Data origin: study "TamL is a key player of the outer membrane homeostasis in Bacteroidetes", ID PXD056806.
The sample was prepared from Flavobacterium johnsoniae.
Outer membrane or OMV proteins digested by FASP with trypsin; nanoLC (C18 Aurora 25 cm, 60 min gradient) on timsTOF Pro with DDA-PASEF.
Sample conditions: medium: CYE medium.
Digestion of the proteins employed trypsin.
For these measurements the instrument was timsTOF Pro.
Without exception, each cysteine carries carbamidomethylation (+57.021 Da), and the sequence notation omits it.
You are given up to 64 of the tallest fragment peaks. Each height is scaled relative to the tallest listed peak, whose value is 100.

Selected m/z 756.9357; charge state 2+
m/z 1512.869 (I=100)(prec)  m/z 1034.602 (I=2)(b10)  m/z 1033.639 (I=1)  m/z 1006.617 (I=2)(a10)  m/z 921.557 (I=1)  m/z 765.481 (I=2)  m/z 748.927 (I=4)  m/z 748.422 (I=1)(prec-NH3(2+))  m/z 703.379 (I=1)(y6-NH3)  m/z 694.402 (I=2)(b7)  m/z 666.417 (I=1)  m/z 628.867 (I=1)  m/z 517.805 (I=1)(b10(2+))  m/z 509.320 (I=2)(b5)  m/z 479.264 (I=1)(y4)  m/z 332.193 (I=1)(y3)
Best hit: RVPGVGQVQIFGQK
Reliability: 90%
Modified residues: none
Precursor mass error: -0.3 ppm
Share of listed intensity explained: 92%